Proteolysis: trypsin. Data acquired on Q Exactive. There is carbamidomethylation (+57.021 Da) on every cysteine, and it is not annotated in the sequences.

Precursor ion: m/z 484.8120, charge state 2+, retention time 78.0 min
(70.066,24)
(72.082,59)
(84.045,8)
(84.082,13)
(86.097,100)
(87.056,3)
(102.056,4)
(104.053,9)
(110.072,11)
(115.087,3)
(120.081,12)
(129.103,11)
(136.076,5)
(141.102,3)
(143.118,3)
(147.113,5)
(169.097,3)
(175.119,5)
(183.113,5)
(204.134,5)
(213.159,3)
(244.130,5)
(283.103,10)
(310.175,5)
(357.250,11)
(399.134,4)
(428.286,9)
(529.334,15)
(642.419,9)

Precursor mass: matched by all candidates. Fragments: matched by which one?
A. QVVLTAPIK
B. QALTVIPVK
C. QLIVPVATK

Choice A, QVVLTAPIK.

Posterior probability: 99%
Identified fragments: imm(P) (70.066), imm(V) (72.082), imm(Q-NH3) (84.045), imm(K-NH3) (84.082), imm(L/I) (86.097), y1-H2O (129.103), internal AP-CO (141.102), y1 (147.113), internal AP (169.097), internal VL (213.159), b3-NH3 (310.175), y3 (357.250), y4 (428.286), y5 (529.334), y6 (642.419)